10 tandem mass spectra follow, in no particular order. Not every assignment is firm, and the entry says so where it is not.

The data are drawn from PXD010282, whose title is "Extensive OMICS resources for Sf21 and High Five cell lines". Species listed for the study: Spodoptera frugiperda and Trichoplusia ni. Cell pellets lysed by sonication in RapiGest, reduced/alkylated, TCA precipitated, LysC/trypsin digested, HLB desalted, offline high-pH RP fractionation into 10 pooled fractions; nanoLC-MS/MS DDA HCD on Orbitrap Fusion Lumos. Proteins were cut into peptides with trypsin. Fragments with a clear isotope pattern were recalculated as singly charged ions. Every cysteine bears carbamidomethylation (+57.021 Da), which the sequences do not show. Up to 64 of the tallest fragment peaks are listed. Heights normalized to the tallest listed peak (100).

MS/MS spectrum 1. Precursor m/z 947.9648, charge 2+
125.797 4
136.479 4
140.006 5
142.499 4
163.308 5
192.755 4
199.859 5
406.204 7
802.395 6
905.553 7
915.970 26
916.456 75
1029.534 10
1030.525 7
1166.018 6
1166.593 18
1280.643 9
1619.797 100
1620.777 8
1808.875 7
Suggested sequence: M[+15.9949]KPNQNHIYYIAGSSR, probability 90%
Elemental formula: C82H127N25O25S
Explained intensity: 79%
Residues the ladder does not order: M1-K2, P3-Q5, Y9-A12, G13-R16
Ion assignments:
406.204,y(4)
802.395,b(7)-CH4SO
915.970,precursor-CH4SO^2
916.456,y(8)
1029.534,y(9)
1166.593,y(10)
1280.643,y(11)
1619.797,y(14)

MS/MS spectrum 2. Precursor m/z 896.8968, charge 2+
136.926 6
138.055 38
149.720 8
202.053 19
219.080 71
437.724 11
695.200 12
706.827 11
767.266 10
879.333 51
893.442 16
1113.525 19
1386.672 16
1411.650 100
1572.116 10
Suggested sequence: AM[+15.9949]YPNSGYSAETGGIMK, probability 90%
Elemental formula: C76H117N19O27S2
Explained intensity: 52%
Organism: Trichoplusia ni
Residues the ladder does not order: A1-M2, P4-S6, G7-Y8, S9-K17
Ion assignments:
219.080,b(2)
893.442,y(9)
1113.525,y(11)
1411.650,y(14)

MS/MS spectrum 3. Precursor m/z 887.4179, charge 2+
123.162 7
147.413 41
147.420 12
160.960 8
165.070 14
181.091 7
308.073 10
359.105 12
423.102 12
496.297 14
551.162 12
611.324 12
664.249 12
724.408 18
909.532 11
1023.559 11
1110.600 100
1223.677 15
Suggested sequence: M[+15.9949]CDQISDAILDAHLR, probability 99%
Elemental formula: C72H120N22O26S2
Explained intensity: 69%
Residues the ladder does not order: M1-C2, D7-I9, A12-R15
Ion assignments:
308.073,b(2)
359.105,b(3)-CH4SO
423.102,b(3)
496.297,y(4)
551.162,b(4)
611.324,y(5)
664.249,b(5)
724.408,y(6)
1023.559,y(9)
1110.600,y(10)
1223.677,y(11)

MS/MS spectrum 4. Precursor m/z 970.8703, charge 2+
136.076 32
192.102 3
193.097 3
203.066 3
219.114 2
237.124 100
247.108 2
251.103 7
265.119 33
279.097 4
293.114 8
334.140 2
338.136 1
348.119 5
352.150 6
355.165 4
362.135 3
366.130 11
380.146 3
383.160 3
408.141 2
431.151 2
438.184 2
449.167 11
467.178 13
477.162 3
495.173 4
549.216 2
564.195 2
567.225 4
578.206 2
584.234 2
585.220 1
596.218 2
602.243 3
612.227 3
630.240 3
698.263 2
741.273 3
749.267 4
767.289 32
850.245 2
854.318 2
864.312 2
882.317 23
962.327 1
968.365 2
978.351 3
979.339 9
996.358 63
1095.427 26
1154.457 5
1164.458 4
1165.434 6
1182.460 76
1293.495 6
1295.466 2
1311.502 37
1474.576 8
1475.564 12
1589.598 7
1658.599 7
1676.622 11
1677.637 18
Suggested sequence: TYSDSSVECMHCDHGR, probability 60% or none of these, probability 40%
Ion assignments:
136.076,Y immonium
237.124,a(2)
247.108,b(2)-H2O
265.119,b(2)
334.140,b(3)-H2O
348.119,internal YSD-H2O
352.150,b(3)
366.130,internal YSD
449.167,b(4)-H2O
467.178,b(4)
1474.576,y(12)
1589.598,y(13)
1658.599,y(14)-H2O
1676.622,y(14)
1677.637,y(14) isotope

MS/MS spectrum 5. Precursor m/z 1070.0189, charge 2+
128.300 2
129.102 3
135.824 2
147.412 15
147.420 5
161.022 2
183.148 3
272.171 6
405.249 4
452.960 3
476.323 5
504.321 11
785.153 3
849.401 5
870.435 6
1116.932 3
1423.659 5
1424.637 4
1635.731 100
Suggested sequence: KYLVPDTNDMIWQTQMR, probability 90%
Elemental formula: C94H147N25O28S2
Explained intensity: 69%
Residues the ladder does not order: K1-L3, P5-D6, T7-I11, W12-R17
Ion assignments:
405.249,b(3)
476.323,a(4)
504.321,b(4)
849.401,y(6)
1423.659,y(11)
1635.731,y(13)

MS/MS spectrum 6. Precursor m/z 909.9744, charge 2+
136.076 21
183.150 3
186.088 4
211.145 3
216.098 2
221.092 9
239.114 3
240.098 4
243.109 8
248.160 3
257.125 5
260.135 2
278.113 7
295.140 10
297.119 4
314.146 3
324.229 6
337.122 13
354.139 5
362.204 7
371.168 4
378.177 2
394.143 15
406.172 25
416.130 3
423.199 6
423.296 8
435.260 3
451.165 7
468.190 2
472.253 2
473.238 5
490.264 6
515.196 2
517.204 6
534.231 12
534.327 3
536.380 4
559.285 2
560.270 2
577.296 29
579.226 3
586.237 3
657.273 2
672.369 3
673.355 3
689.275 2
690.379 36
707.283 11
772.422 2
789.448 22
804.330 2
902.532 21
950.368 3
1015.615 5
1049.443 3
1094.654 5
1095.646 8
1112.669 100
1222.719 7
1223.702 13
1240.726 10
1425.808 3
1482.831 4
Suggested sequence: [+42.0106]-MYGGQQPILVLSQNTK, probability 99%
Elemental formula: C80H131N21O25S
Explained intensity: 86%
Organism: Trichoplusia ni
Residues the ladder does not order: M1-Y2, T15-K16
Ion assignments:
136.076,Y immonium
183.150,internal PI-CO
186.088,internal GQ
211.145,internal PI
216.098,internal SQ
221.092,internal YG
243.109,internal QN
248.160,y(2)
257.125,internal QQ
278.113,internal YGG
314.146,internal GQQ
324.229,internal PIL
337.122,b(2)
362.204,y(3)
371.168,internal GGQQ
394.143,b(3)
406.172,internal YGGQ
423.296,internal PILV
451.165,b(4)
472.253,y(4)-H2O
473.238,y(4)-NH3
490.264,y(4)
536.380,internal PILVL
559.285,y(5)-H2O
560.270,y(5)-NH3
577.296,y(5)
579.226,b(5)
672.369,y(6)-H2O
673.355,y(6)-NH3
689.275,b(6)-H2O
690.379,y(6)
707.283,b(6)
772.422,y(7)-NH3
789.448,y(7)
804.330,b(7)
902.532,y(8)
1015.615,y(9)
1094.654,y(10)-H2O
1095.646,y(10)-NH3
1112.669,y(10)
1222.719,y(11)-H2O
1223.702,y(11)-NH3
1240.726,y(11)
1425.808,y(13)
1482.831,y(14)

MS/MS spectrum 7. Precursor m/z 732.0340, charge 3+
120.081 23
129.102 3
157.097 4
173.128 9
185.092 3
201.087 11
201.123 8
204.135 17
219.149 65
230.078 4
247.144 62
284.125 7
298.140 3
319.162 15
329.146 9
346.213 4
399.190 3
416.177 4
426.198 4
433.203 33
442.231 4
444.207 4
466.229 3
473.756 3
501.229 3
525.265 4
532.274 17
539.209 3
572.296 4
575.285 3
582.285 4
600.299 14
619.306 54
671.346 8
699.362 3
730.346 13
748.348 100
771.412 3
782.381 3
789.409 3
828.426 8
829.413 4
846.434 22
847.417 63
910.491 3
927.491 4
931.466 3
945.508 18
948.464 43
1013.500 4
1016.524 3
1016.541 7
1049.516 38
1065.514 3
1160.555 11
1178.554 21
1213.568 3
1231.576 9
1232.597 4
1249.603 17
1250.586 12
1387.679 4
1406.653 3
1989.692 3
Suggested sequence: VFVGGDLTGVAETTVESVNDGK, probability 99%
Elemental formula: C94H152N24O36
Explained intensity: 86%
Organism: Trichoplusia ni
Residues the ladder does not order: V1-F2, G4-D6, L7-T8, G21-K22
Ion assignments:
120.081,F immonium
129.102,y(1)-H2O
157.097,internal VG
173.128,internal TV-CO
201.087,internal AE
201.123,internal TV
204.135,y(2)
219.149,a(2)
230.078,internal ND
247.144,b(2)
319.162,y(3)
329.146,internal VND
346.213,b(3)
416.177,y(4)-NH3
433.203,y(4)
525.265,y(10)^2
532.274,y(5)
575.285,b(6)
619.306,y(6)
730.346,y(7)-H2O
748.348,y(7)
771.412,b(8)-H2O
789.409,b(8)
828.426,b(9)-H2O
829.413,y(8)-H2O
846.434,b(9)
847.417,y(8)
927.491,b(10)-H2O
945.508,b(10)
948.464,y(9)
1016.541,b(11)
1049.516,y(10)
1160.555,y(11)-H2O
1178.554,y(11)
1231.576,y(12)-H2O
1249.603,y(12)
1387.679,y(14)-H2O

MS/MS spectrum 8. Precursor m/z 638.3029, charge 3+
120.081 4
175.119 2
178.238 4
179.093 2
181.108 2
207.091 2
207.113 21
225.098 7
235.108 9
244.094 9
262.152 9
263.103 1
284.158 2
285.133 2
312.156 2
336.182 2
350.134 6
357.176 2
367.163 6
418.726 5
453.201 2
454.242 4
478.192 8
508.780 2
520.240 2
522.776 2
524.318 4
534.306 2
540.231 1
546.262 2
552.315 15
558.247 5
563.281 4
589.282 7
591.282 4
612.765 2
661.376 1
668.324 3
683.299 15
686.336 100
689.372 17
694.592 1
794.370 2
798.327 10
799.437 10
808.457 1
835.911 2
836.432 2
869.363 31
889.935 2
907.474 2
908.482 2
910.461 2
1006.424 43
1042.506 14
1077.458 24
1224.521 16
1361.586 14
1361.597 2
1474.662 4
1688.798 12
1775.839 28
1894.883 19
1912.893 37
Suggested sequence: HSTLLHFAHADYEESR, probability 99%
Elemental formula: C84H121N25O27
Explained intensity: 57%
Organism: Trichoplusia ni
Residues the ladder does not order: none
Ion assignments:
120.081,F immonium
175.119,y(1)
207.091,b(2)-H2O
225.098,b(2)
262.152,y(2)
285.133,internal HF
336.182,b(6)-H2O^2
350.134,internal ADY
418.726,b(7)^2
454.242,b(8)^2
520.240,y(4)
522.776,b(9)^2
524.318,a(5)
534.306,b(5)-H2O
552.315,b(5)
612.765,y(10)^2
661.376,a(6)
683.299,y(5)
689.372,b(6)
794.370,y(13)^2
798.327,y(6)
835.911,y(14)-H2O^2
836.432,b(7)
869.363,y(7)
907.474,b(8)
908.482,b(8) isotope
1006.424,y(8)
1077.458,y(9)
1224.521,y(10)
1361.586,y(11)
1474.662,y(12)
1688.798,y(14)
1775.839,y(15)
1912.893,precursor

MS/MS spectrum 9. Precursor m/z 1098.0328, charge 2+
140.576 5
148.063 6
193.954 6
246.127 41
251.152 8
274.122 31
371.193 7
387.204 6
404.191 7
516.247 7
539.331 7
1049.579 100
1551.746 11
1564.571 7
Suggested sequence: CILEQMQQDPQALQDHLK, probability 90%
Elemental formula: C92H151N27O31S2
Explained intensity: 85%
Organism: Trichoplusia ni
Residues the ladder does not order: C1-I2, M6-D9, P10-K18
Ion assignments:
246.127,a(2)
251.152,internal HL
274.122,b(2)
371.193,internal LEQ
387.204,b(3)
516.247,b(4)
1049.579,y(9)
1551.746,y(13)

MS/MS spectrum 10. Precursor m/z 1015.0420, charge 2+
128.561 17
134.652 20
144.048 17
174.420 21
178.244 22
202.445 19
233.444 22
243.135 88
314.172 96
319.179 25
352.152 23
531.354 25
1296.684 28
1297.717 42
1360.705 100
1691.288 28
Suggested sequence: LEAIELPEVLEM[+15.9949]DGLLTK, probability 60% or none of these, probability 40%
Ion assignments:
243.135,b(2)
314.172,b(3)
531.354,y(5)
1360.705,y(12)